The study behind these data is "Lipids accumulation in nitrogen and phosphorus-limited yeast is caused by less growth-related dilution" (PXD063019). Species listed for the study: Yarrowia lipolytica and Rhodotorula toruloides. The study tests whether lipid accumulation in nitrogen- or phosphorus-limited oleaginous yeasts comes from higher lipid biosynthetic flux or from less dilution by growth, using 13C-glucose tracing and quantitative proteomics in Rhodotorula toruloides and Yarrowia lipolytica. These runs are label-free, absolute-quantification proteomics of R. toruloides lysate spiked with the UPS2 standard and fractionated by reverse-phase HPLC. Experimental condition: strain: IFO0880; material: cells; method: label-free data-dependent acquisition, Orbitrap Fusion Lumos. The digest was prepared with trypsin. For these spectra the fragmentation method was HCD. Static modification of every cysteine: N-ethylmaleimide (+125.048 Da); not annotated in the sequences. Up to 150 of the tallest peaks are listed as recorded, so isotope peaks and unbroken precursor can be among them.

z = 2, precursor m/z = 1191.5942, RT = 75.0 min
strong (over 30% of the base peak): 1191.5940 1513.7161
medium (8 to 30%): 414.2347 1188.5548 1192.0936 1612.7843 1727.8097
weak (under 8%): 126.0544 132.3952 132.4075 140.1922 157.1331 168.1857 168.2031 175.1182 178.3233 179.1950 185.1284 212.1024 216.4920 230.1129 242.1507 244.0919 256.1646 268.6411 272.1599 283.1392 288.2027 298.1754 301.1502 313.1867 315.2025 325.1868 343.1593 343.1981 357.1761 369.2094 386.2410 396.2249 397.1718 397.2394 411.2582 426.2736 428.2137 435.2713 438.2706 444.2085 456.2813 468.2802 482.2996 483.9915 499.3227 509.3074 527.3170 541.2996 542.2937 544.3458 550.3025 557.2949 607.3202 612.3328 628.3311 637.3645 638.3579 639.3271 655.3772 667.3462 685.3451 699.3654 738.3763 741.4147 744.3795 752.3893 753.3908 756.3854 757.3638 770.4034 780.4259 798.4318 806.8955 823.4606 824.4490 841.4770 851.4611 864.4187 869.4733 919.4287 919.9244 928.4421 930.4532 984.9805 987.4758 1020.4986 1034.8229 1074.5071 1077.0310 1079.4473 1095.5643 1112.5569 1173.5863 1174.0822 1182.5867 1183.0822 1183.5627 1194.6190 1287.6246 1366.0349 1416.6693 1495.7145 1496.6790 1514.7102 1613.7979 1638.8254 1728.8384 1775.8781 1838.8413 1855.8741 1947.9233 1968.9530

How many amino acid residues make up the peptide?
It contains 22 residues.

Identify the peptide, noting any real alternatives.
ASALALQDVPEVNSGWHGDFIR
Estimated confidence: 0.99

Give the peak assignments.
175.1182  y1 +R
288.2027  y2 +I
435.2713  y3 +F
550.3025  y4 +D
607.3202  y5 +G
744.3795  y6 +H
930.4532  y7 +W
987.4758  y8 +G
1074.5071  y9 +S
1188.5548  y10 +N
1287.6246  y11 +V
1416.6693  y12 +E
1513.7161  y13 +P
757.3638  y13²⁺
1612.7843  y14 +V
806.8955  y14²⁺
1727.8097  y15 +D
864.4187  y15²⁺
1855.8741  y16 +Q
928.4421  y16²⁺
1968.9530  y17 +L
984.9805  y17²⁺
1020.4986  y18²⁺ +A
1077.0310  y19²⁺ +L
1112.5569  y20²⁺ +A
230.1129  b3 +ASA
343.1981  b4 +L
414.2347  b5 +A
527.3170  b6 +L
655.3772  b7 +Q
770.4034  b8 +D
869.4733  b9 +V
1095.5643  b11 +PE
1194.6190  b12 +V
1638.8254  b16
1775.8781  b17 +H
1947.9233  b19 +GD
1495.7145  y13-H2O
1496.6790  y13-NH3
1838.8413  y16-NH3
919.4287  y16-H2O²⁺
919.9244  y16-NH3²⁺
212.1024  b3-H2O
325.1868  b4-H2O
396.2249  b5-H2O
509.3074  b6-H2O
637.3645  b7-H2O
638.3579  b7-NH3
752.3893  b8-H2O
851.4611  b9-H2O
315.2025  a4
386.2410  a5
499.3227  a6
841.4770  a9
1182.5867  parent-H2O²⁺
1191.5940  parent²⁺
157.1331  internal AL-CO
185.1284  internal AL
242.1507  internal LQ
244.0919  internal QD
256.1646  internal ALA
272.1599  internal SAL
283.1392  internal VNS-H2O
301.1502  internal VNS
313.1867  internal ALQ
343.1593  internal QDV
357.1761  internal LQD
426.2736  internal LALQ
428.2137  internal ALQD
753.3908  b8-H2O isotope
1183.0822  parent-H2O²⁺ isotope
1192.0936  parent²⁺ isotope
1514.7102  y13 isotope
1613.7979  y14 isotope